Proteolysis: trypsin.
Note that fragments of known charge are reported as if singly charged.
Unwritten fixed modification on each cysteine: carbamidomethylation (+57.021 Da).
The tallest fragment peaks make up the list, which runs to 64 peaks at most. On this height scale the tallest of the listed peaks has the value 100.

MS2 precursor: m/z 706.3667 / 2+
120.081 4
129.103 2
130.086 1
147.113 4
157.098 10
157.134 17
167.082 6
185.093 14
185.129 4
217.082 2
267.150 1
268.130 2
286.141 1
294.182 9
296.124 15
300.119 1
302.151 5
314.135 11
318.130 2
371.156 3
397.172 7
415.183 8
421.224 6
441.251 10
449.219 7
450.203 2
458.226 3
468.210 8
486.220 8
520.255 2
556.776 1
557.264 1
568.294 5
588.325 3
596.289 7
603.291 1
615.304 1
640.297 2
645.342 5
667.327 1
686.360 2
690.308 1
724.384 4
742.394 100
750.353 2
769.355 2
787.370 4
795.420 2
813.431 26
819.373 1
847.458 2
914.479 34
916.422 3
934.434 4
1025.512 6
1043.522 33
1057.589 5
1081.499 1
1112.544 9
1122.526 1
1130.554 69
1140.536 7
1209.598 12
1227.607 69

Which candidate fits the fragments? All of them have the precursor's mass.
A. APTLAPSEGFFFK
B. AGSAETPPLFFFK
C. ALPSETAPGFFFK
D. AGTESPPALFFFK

The answer is ALPSETAPGFFFK, option C.

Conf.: 99%
Fragment matches: 120.081 [F immonium], 129.103 [y1-H2O], 130.086 [y1-NH3], 147.113 [y1], 157.098 [PS-CO internal], 157.134 [a2], 167.082 [PS-H2O internal], 185.093 [PS internal], 185.129 [b2], 217.082 [SE internal], 294.182 [y2], 296.124 [PSE-H2O internal], 300.119 [SET-H2O internal], 302.151 [PGF internal], 314.135 [PSE internal], 318.130 [SET internal], 415.183 [PSET internal], 441.251 [y3], 449.219 [PGFF internal], 486.220 [PSETA internal], 556.776 [y10-H2O^2], 557.264 [y10-NH3^2], 588.325 [y4], 596.289 [PGFFF internal], 645.342 [y5], 742.394 [y6], 813.431 [y7], 914.479 [y8], 1025.512 [y9-H2O], 1043.522 [y9], 1112.544 [y10-H2O], 1130.554 [y10], 1209.598 [y11-H2O], 1227.607 [y11]